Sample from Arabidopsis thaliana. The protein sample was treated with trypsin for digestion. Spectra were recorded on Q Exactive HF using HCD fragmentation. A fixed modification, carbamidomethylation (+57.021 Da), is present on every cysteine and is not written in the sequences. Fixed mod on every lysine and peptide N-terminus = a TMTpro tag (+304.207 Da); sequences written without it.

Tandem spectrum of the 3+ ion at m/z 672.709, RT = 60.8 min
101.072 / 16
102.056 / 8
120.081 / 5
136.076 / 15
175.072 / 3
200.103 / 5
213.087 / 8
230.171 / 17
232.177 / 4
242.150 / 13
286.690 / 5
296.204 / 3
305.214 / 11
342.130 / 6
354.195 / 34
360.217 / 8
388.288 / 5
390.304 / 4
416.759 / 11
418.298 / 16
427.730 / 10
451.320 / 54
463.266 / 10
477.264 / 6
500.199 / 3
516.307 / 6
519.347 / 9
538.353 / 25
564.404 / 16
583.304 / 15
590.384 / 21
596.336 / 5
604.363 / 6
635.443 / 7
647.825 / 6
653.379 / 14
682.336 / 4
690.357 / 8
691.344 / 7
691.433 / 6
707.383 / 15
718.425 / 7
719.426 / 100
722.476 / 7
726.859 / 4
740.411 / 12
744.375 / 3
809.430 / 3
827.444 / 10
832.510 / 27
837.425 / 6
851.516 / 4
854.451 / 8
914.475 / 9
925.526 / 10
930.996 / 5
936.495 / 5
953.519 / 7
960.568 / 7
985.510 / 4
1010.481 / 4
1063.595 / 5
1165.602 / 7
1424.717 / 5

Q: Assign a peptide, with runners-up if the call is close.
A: RMDFVPDESAIK
Estimated probability: 99%

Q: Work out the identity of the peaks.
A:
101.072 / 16 ?
102.056 / 8 E immonium
120.081 / 5 F immonium
136.076 / 15 ?
175.072 / 3 ?
200.103 / 5 ?
213.087 / 8 ?
230.171 / 17 ?
232.177 / 4 ?
242.150 / 13 ?
286.690 / 5 ?
296.204 / 3 ?
305.214 / 11 cleaved tag
342.130 / 6 int PDE
354.195 / 34 b(3)++
360.217 / 8 ?
388.288 / 5 ?
390.304 / 4 ?
416.759 / 11 ?
418.298 / 16 ?
427.730 / 10 b(4)++
451.320 / 54 y(1)+
463.266 / 10 ?
477.264 / 6 b(5)++
500.199 / 3 int PDESA
516.307 / 6 ?
519.347 / 9 ?
538.353 / 25 ?
564.404 / 16 y(2)+
583.304 / 15 b(7)++
590.384 / 21 ?
596.336 / 5 ?
604.363 / 6 ?
635.443 / 7 y(3)+
647.825 / 6 b(8)++
653.379 / 14 ?
682.336 / 4 b(9)-H2O++
690.357 / 8 b(3)-NH3+
691.344 / 7 b(9)++
691.433 / 6 ?
707.383 / 15 b(3)+
718.425 / 7 ?
719.426 / 100 ?
722.476 / 7 y(4)+
726.859 / 4 b(10)++
740.411 / 12 ?
744.375 / 3 ?
809.430 / 3 ?
827.444 / 10 ?
832.510 / 27 ?
837.425 / 6 b(4)-NH3+
851.516 / 4 y(5)+
854.451 / 8 b(4)+
914.475 / 9 ?
925.526 / 10 a(5)+
930.996 / 5 ?
936.495 / 5 b(5)-NH3+
953.519 / 7 b(5)+
960.568 / 7 ?
985.510 / 4 ?
1010.481 / 4 ?
1063.595 / 5 y(7)+
1165.602 / 7 b(7)+
1424.717 / 5 ?
Looks chimeric with: ITAELQAASSSDSK, 3+, precursor 672.71. Ions: b(2)+ 519.347, y(2)+ 538.353, b(3)+ 590.384, y(3)+ 653.379, b(4)+ 719.426, y(4)+ 740.411, y(5)+ 827.444, b(5)+ 832.510, y(6)+ 914.475, b(6)+ 960.568, y(7)+ 985.510